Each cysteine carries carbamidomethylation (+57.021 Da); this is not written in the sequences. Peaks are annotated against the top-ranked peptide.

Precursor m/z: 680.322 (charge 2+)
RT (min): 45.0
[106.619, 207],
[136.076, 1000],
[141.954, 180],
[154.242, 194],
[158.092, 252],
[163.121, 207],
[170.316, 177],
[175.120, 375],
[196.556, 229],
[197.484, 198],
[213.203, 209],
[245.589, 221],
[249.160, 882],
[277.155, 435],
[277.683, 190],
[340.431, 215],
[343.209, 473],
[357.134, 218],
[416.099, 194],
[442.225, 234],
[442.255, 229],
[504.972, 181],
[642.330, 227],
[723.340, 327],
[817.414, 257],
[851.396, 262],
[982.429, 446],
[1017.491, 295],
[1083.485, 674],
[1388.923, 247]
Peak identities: y1 +R at 175.120 | y5 at 723.340 | y6 +Q at 851.396 | y7 +M at 982.429 | y8 +T at 1083.485 | b2 +YI at 277.155 | y1-17 at 158.092 | a2 at 249.160 | immonium Y at 136.076
Interpretation: YITMQQEYQR
Confidence: very strong, 99%
Elemental formula: C59H90N16O19S; Explained intensity: 49%; Bonds covered: 5 of 9; From protein: Si:ch211-255i20.3 (si:ch211-255i20.3, A0A671Y344); Residues: 156-165; Protein's organism: Sparus aurata; Neutral mass: 1358.629 Da; Residues the ladder does not order: Y1-I2, Q6-Q9

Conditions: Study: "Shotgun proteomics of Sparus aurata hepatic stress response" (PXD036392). Sampled organism(s): Sparus aurata. Liver proteins extracted in urea/thiourea/CHAPS, cleaned up, SP3 digestion with Trypsin/LysC; 500 ng peptides on nanoLC (50 cm C18 EASY-Spray) coupled to Q Exactive, positive-mode DDA top-10 HCD, label-free. Enzyme used for proteolysis: trypsin. The peptides were measured on Q Exactive.